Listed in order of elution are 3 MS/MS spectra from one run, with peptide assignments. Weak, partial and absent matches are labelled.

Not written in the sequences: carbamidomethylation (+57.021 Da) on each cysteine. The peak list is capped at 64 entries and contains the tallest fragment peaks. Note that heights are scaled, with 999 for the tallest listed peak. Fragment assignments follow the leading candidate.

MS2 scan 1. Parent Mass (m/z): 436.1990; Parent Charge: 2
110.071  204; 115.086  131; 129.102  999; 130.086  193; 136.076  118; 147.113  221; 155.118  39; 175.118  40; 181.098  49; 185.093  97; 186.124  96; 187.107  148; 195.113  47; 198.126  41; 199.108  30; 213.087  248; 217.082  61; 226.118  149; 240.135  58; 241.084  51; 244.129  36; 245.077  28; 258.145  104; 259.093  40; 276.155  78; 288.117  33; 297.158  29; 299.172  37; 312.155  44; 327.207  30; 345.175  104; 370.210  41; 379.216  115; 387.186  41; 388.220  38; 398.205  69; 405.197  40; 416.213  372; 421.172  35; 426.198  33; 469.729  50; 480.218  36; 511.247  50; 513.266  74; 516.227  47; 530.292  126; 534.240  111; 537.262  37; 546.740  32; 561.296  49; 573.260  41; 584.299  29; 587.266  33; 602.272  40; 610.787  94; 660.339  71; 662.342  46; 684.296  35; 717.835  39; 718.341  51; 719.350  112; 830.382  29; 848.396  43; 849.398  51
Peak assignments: none
Top hit: unidentified

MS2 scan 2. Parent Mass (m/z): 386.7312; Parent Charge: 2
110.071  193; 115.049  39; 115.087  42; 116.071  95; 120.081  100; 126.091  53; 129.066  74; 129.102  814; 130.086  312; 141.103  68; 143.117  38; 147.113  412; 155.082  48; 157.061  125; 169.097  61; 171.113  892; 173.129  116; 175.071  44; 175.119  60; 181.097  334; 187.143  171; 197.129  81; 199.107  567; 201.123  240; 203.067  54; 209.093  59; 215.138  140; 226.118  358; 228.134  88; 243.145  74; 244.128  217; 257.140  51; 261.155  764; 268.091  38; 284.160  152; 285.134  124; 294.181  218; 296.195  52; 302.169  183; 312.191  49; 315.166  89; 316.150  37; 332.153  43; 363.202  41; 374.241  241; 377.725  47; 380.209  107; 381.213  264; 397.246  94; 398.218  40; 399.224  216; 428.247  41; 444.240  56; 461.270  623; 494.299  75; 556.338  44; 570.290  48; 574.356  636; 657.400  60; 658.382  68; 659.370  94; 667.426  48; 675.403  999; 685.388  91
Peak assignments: 129.10 -> y1-H2O, 461.27 -> y4, 147.11 -> y1, 130.09 -> y1-NH3, 381.21 -> b4-H2O, 374.24 -> y3, 294.18 -> b3-H2O, 399.22 -> b4, 187.14 -> a2, 215.14 -> b2, 659.37 -> y6, 315.17 -> int(SQV), 197.13 -> b2-H2O, 444.24 -> y4-NH3, 312.19 -> b3, 377.73 -> p-H2O 2+
Top hit: ITPSQVK
Probability correct: 0.20
Other possibilities: LTPSQVK (prob. 0.20)
Leucine and isoleucine cannot be told apart here.

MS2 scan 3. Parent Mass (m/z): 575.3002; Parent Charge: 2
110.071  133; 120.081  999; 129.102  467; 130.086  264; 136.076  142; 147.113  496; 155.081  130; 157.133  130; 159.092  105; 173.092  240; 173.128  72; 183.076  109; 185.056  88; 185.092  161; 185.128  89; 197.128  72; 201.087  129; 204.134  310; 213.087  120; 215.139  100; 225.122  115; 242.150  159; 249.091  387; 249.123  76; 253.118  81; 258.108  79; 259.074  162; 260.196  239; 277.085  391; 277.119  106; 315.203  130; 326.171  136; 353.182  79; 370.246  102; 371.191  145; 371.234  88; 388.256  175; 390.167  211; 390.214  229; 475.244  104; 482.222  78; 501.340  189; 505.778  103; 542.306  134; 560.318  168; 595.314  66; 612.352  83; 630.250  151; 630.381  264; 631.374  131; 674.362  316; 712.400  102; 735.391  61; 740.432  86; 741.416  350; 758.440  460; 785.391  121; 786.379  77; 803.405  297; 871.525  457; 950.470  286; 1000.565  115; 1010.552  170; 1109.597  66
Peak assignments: 120.08 -> imm. F, 147.11 -> y1, 129.10 -> y1-H2O, 130.09 -> y1-NH3, 475.24 -> y8 2+, 786.38 -> b7-H2O, 173.13 -> a2
Top hit: TVPPDFFQAK
Probability correct: 0.40
Looks chimeric with: M[Oxidation]ELQEIQLK [z=2] - 260.20 -> y2, 277.09 -> b2, 388.26 -> y3, 390.17 -> b3, 501.34 -> y4, 630.38 -> y5, 758.44 -> y6, 871.53 -> y7, 1000.57 -> y8

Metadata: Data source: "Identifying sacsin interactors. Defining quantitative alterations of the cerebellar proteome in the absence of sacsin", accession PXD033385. Species listed for the study: Homo sapiens and Mus musculus. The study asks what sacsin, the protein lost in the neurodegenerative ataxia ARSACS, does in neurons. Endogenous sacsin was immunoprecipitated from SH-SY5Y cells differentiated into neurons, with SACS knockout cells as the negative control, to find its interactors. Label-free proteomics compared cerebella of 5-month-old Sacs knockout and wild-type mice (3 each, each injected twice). Sample details: strain: C57BL/6; material: cerebellum; genotype: wild type; extract: whole tissue lysate (8 M urea); method: Orbitrap Exploris 480. Peptides were generated by digestion with trypsin. The technique used to fragment the peptides was HCD.